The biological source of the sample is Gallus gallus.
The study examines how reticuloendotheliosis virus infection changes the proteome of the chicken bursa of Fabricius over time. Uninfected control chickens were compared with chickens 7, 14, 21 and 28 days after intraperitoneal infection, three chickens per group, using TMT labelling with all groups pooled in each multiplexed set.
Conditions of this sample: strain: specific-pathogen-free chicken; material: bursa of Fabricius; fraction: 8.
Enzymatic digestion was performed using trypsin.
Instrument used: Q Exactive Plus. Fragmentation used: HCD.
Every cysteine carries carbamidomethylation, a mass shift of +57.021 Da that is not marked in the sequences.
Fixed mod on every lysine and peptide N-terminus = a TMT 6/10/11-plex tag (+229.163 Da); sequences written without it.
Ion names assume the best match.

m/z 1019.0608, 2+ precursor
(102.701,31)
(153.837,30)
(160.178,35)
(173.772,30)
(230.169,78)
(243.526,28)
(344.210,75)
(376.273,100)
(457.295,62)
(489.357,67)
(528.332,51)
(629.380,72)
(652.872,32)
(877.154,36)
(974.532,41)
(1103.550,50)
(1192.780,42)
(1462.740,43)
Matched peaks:
| m/z | ion |
|---|---|
| 230.169 | whole tag |
| 344.210 | b1 |
| 376.273 | y1 |
| 457.295 | b2 |
| 489.357 | y2 |
| 528.332 | b3 |
| 629.380 | b4 |
| 1103.550 | b8 |
Rank 1: NLATVMDEMQSVLK
Confidence: almost certain
Lower-ranked matches: n/a
PTMs: only the fixed ones
Calculated mass: 2036.1052 Da
Explained intensity: 61%
Cleavages seen: 7 of 13
Protein's organism: Gallus gallus
Stretches of unproven order: V5-E8, M9-V12